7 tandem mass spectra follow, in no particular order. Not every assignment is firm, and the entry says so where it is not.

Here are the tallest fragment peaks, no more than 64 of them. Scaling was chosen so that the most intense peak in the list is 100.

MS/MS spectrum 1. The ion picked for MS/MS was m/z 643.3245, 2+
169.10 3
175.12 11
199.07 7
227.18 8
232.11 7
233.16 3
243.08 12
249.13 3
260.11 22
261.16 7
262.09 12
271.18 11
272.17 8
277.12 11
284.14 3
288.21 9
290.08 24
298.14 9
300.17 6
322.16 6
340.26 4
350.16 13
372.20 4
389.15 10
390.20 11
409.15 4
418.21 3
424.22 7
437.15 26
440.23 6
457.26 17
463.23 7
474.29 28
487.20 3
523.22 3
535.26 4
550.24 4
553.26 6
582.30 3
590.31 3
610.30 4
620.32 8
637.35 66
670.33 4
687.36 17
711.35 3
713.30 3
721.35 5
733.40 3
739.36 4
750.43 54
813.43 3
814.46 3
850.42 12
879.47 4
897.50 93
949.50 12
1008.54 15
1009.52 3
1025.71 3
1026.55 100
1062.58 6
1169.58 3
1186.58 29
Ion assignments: 175.12 = y1 +R; 288.21 = y2 +I; 474.29 = y3 +W; 637.35 = y4 +Y; 750.43 = y5 +L; 897.50 = y6 +F; 1026.55 = y7 +E; 1186.58 = y8 +C[+57.0215]; 260.11 = b2 +VC[+57.0215]; 389.15 = b3 +E; 271.18 = y2-NH3; 457.26 = y3-NH3; 620.32 = y4-NH3; 733.40 = y5-NH3; 1008.54 = y7-H2O; 1009.52 = y7-NH3; 1169.58 = y8-NH3; 232.11 = a2; 262.09 = internal-C[+57.0215]E-CO; 290.08 = internal-C[+57.0215]E; 300.17 = internal-WI; 437.15 = internal-C[+57.0215]EF; 550.24 = internal-C[+57.0215]EFL; 610.30 = internal-FLYW
Candidate: VC[+57.0215]EFLYWIR (prob. 99%)

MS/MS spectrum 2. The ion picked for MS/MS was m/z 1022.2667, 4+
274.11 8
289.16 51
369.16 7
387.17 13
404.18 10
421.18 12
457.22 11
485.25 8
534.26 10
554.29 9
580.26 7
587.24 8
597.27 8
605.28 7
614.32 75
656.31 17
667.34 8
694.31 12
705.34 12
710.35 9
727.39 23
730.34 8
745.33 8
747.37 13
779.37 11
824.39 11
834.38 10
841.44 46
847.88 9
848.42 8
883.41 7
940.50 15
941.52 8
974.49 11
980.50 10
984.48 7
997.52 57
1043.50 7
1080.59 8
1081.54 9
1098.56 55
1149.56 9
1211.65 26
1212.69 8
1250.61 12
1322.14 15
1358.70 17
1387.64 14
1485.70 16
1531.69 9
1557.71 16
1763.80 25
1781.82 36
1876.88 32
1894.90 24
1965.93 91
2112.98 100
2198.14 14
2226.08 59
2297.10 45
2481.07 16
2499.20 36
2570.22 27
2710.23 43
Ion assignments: 289.16 = y3 +GGR; 404.18 = y4 +D; 614.32 = y6 +PI; 727.39 = y7 +L; 841.44 = y8 +N; 940.50 = y9 +V; 997.52 = y10 +G; 1098.56 = y11 +T; 1211.65 = y12 +I; 1358.70 = y13 +F; 1081.54 = y32+++; 421.18 = b4; 534.26 = b5 +L; 747.37 = b7 +GR; 1387.64 = b13; 694.31 = b13++; 779.37 = b15++ +VA; 1781.82 = b17 +HS; 1894.90 = b18 +I; 1965.93 = b19 +A; 2112.98 = b20 +F; 2226.08 = b21 +L; 2297.10 = b22 +A; 2499.20 = b24 +SD; 2570.22 = b25 +A; 980.50 = y10-NH3; 1080.59 = y11-H2O; 730.34 = b7-NH3; 1763.80 = b17-H2O; 1876.88 = b18-H2O; 974.49 = b19-H2O++; 2710.23 = b27-H2O; 1485.70 = b29-H2O++; 457.22 = internal-VEEV
Candidate: [-17.0265]-QTHALGRPGEVEEVAHSIAFLASDAASFITGVNLPIDGGR (prob. 90%)

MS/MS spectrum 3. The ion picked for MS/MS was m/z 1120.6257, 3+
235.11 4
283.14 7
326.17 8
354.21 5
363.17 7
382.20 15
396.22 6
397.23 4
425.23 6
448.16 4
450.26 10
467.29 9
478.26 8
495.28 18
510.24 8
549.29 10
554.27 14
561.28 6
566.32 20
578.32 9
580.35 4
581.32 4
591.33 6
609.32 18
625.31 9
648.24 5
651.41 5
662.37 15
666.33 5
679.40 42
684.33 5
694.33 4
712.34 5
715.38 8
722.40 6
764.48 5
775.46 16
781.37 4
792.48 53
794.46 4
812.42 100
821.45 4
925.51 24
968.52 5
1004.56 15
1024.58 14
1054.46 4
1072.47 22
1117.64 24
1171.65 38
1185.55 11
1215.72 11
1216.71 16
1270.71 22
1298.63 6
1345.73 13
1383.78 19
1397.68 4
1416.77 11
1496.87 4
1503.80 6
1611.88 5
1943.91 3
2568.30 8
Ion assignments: 450.26 = y4; 578.32 = y5 +Q; 715.38 = y6 +H; 812.42 = y7 +P; 925.51 = y8 +I; 1024.58 = y9 +V; 1171.65 = y10 +F; 1270.71 = y11 +V; 1383.78 = y12 +L; 1496.87 = y13 +I; 2568.30 = y24; 396.22 = b4; 495.28 = b5 +V; 679.40 = b7 +LA; 792.48 = b8 +I; 1004.56 = b10 +PD; 1117.64 = b11 +L; 1216.71 = b12 +V; 478.26 = b5-NH3; 591.33 = b6-NH3; 662.37 = b7-NH3; 775.46 = b8-NH3; 467.29 = a5; 651.41 = a7; 235.11 = internal-PH; 283.14 = internal-PAN; 326.17 = internal-IPD; 363.17 = internal-PHQ; 382.20 = internal-PANV; 425.23 = internal-PDLV; 554.27 = internal-PDLVE; 566.32 = internal-PANVLA; 625.31 = internal-PDLVEA; 666.33 = internal-PHQFVG
Candidate: LPANVLAIPDLVEASSSADILVFVIPHQFVGK (prob. 85%)

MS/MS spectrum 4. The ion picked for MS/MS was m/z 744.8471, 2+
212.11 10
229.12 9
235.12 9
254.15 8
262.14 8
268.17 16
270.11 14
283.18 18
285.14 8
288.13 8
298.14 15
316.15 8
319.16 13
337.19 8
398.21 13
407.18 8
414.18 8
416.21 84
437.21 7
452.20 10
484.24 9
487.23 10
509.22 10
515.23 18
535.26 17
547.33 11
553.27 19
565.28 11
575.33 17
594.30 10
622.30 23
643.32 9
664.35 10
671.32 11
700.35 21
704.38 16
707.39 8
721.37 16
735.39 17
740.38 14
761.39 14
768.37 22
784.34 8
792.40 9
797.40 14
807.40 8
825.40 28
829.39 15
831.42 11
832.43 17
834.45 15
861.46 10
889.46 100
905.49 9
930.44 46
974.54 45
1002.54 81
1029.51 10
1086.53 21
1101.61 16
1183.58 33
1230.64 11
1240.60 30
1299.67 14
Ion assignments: -
Candidate: not identified

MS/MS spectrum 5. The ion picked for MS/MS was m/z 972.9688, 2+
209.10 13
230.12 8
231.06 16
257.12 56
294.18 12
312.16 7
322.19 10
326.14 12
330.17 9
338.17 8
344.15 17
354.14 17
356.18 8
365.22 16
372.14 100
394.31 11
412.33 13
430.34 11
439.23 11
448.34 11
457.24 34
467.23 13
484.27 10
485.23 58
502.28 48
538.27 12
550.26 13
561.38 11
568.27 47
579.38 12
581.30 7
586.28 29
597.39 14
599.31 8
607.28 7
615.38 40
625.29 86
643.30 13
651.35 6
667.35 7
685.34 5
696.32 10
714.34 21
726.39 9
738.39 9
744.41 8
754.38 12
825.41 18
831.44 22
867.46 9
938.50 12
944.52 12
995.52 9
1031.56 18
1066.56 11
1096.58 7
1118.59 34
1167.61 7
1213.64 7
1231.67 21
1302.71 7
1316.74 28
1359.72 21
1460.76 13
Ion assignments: -
Candidate: unassigned

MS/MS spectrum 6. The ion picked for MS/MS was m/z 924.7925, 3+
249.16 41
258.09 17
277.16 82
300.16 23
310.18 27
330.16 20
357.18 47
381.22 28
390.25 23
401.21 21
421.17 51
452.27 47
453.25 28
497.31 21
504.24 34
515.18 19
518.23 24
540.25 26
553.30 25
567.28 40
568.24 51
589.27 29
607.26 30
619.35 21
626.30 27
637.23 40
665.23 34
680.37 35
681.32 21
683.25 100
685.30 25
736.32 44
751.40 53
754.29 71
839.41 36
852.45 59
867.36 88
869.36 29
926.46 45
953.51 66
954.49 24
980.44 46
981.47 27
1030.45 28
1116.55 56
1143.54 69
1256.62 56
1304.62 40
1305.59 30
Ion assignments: 310.18 = y2 +YK; 381.22 = y3 +A; 567.28 = y5 +DA; 680.37 = y6 +L; 751.40 = y7 +A; 852.45 = y8 +T; 953.51 = y9 +T; 1116.55 = y10 +Y; 1304.62 = y12 +ST; 277.16 = b2 +YL; 390.25 = b3 +I; 1143.54 = b9; 1256.62 = b10 +I; 249.16 = a2; 300.16 = internal-DAI; 401.21 = internal-TALD; 754.29 = internal-PC[+57.0215]YFDA
Candidate: YLIPC[+57.0215]YFDAILVSTYTTALDAAYK (prob. 99%)

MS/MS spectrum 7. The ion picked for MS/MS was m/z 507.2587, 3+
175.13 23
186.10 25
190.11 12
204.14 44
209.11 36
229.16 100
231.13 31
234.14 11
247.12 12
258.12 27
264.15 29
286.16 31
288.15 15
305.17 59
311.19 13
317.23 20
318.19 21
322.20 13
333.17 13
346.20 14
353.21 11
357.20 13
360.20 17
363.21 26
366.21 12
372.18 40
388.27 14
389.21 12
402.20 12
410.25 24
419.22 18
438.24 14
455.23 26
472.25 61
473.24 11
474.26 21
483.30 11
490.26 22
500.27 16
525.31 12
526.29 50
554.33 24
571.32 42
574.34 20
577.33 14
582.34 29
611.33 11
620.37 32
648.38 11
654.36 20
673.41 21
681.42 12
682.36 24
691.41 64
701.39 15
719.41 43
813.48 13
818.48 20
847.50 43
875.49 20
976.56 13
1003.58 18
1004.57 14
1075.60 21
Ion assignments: -
Candidate: unknown

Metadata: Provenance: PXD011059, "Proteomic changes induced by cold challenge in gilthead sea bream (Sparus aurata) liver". Sample: Sparus aurata. The protein sample was treated with trypsin for digestion. Analysis was carried out on Q-Tof Ultima.